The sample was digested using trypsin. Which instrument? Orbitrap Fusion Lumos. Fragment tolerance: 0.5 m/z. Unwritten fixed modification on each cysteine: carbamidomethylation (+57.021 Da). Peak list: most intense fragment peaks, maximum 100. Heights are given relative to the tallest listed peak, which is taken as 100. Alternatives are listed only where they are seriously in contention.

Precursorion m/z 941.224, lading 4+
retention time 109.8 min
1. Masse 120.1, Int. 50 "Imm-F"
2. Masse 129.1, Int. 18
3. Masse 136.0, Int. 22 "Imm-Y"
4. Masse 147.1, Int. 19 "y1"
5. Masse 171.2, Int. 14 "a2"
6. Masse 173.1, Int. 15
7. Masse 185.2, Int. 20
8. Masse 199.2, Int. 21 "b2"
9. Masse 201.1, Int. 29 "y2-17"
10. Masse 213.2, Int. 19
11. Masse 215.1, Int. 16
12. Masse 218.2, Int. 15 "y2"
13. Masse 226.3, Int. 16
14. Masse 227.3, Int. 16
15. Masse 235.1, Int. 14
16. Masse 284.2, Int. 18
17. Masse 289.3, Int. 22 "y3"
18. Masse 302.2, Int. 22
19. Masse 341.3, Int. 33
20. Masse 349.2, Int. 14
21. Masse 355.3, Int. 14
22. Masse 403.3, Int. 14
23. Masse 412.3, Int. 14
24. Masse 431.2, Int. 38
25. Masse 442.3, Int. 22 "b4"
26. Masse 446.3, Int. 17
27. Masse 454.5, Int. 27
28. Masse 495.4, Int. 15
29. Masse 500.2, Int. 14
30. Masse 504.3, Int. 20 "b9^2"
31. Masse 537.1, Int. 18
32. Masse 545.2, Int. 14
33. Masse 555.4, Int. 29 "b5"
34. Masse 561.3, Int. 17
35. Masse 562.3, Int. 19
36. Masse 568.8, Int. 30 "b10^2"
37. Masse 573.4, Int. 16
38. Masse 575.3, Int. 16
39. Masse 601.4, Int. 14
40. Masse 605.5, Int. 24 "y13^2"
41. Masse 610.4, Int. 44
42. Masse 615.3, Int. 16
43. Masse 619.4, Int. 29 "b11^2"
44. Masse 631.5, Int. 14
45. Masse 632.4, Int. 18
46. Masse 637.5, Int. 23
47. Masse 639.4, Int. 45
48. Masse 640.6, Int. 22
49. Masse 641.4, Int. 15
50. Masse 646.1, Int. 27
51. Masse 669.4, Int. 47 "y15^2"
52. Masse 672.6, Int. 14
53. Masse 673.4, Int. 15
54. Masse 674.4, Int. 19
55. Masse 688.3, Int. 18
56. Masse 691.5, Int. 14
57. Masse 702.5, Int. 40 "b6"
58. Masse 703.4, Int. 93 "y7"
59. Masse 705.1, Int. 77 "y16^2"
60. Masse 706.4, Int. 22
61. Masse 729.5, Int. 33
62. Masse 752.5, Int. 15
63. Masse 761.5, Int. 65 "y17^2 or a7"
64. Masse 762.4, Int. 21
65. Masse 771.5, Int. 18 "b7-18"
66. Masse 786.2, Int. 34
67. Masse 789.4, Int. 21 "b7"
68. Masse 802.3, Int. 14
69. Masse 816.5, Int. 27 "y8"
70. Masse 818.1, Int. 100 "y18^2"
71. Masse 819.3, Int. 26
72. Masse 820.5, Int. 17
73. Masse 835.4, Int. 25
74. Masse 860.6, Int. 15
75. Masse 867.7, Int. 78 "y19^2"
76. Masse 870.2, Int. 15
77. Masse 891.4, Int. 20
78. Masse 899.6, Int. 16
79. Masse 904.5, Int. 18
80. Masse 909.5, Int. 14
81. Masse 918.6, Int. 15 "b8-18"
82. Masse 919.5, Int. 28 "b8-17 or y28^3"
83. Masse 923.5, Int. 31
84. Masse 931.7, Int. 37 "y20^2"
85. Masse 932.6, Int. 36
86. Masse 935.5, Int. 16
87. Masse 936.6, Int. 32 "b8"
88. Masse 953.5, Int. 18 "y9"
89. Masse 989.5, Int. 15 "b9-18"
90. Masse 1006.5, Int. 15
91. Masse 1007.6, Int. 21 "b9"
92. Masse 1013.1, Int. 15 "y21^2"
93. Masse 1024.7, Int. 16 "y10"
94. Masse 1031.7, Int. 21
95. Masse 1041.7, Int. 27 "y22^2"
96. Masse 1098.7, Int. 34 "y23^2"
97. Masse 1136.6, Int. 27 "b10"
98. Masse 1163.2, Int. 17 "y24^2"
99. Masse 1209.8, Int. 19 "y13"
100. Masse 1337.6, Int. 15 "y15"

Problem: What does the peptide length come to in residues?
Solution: 37 residues in total.

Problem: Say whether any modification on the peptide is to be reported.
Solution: Yes - oxidation on M33.

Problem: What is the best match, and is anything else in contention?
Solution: TPDKLFSFAETAEENGYQVIIAGAGGAAHLPGM(ox)IAAK (very high)

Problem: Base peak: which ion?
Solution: mz=818.1; ion=y18^2; description=the last 18 residues (IIAGAGGAAHLPGMIAAK), charge 2+